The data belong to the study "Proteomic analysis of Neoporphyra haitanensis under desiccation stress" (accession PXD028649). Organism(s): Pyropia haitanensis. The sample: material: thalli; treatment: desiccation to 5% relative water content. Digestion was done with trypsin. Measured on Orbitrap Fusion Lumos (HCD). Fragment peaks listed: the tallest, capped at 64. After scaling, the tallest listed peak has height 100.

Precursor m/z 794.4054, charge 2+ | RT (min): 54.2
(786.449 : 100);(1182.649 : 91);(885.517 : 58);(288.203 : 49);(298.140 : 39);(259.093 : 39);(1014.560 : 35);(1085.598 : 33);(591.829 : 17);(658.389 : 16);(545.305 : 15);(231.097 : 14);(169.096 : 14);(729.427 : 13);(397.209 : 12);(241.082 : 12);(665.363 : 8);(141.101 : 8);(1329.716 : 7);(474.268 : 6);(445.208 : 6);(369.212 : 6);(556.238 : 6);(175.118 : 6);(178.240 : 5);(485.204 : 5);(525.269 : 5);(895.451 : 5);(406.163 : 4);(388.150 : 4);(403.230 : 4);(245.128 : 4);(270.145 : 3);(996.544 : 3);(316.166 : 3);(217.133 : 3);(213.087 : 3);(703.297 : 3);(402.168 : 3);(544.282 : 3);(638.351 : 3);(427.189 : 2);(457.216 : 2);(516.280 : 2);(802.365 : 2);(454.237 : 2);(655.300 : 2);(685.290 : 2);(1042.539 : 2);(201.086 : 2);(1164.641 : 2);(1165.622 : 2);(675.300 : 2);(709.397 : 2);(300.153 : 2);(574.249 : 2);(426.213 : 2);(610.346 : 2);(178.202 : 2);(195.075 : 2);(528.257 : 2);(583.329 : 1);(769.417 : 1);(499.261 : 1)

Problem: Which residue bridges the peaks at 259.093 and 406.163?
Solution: The separation is 147.070, consistent with phenylalanine (F) at residue mass 147.068.

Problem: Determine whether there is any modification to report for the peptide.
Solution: No, none to report.

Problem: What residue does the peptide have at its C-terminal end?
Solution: Arginine, symbol R.

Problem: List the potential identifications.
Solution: EEFPAEVGALAADLR
Match probability: 99%

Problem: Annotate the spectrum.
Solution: int(PA-CO) = 141.101, int(PA) = 169.096, y1+ = 175.118, int(AE) = 201.086, int(FP-CO) = 217.133, a2+ = 231.097, b2-H2O+ = 241.082, int(FP) = 245.128, b2+ = 259.093, y2+ = 288.203, int(PAE) = 298.140, int(FPA) = 316.166, b3-H2O+ = 388.150, int(PAEV) = 397.209, y3+ = 403.230, b3+ = 406.163, int(EFPA) = 445.208, y4+ = 474.268, b4-H2O+ = 485.204, int(PAEVGA) = 525.269, y5+ = 545.305, b5-H2O+ = 556.238, b5+ = 574.249, y12++ = 591.829, y6+ = 658.389, y13++ = 665.363, a6+ = 675.300, b6-H2O+ = 685.290, b6+ = 703.297, y7+ = 729.427, y8-NH3+ = 769.417, y8+ = 786.449, b7+ = 802.365, y9+ = 885.517, y10-H2O+ = 996.544, y10+ = 1014.560, y11+ = 1085.598, y12-H2O+ = 1164.641, y12-NH3+ = 1165.622, y12+ = 1182.649, y13+ = 1329.716

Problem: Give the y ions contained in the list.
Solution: y1, y2, y3, y4, y5, y6, y7, y8, y9, y10, y11, y12 and y13.

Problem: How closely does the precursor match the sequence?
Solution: The computed m/z is 794.4043; the error is therefore +1.4 ppm.